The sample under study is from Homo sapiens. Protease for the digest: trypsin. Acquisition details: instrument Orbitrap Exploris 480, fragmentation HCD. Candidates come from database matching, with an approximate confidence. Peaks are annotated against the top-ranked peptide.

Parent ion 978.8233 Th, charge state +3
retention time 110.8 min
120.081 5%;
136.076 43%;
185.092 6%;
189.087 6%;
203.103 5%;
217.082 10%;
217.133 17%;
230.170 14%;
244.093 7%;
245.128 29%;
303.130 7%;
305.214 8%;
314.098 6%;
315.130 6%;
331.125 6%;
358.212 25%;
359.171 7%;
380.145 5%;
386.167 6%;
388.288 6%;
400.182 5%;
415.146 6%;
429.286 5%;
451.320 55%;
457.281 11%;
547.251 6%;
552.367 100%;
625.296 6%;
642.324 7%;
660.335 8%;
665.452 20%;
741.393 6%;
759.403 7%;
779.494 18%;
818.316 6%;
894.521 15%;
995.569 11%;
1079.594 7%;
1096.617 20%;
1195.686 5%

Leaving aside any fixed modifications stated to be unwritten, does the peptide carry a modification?
Yes, as follows: a TMTpro tag on K24.

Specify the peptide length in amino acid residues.
It has 24 residues.

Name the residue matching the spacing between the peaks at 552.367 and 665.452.
Subtraction gives 113.085, which matches the residue mass of leucine or isoleucine (L/I) (113.084).

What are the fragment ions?
* 120.08 = imm F
* 136.08 = imm Y
* 185.09 = internal TT-H2O
* 189.09 = b2
* 203.10 = internal TT
* 217.08 = internal SE
* 217.13 = internal PF-CO
* 244.09 = internal QD
* 245.13 = internal PF
* 303.13 = b3
* 305.21 = whole tag
* 315.13 = internal AQD
* 331.13 = internal QDS
* 358.21 = internal PFL
* 359.17 = internal NPF
* 380.15 = internal TDY
* 386.17 = internal AAQD
* 400.18 = b4
* 451.32 = y1
* 457.28 = internal PFLV
* 547.25 = b5
* 552.37 = y2
* 642.32 = b6-H2O
* 660.34 = b6
* 665.45 = y3
* 741.39 = b7-H2O
* 759.40 = b7
* 779.49 = y4
* 894.52 = y5
* 995.57 = y6
* 1079.59 = y7-NH3
* 1096.62 = y7
* 1195.69 = y8

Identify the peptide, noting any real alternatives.
TSNPFLVAAQDSETDYVTTDNLTK(+304.21) (confident, 99%)

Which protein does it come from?
Reticulon-4 (RTN4, Q9NQC3), residues 514 to 537.

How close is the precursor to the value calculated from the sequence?
A theoretical m/z of 978.8228 puts the error at +0.5 ppm.

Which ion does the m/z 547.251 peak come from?
m/z 547.251 is due to b5, that is, the first 5 residues (TSNPF), charge 1+.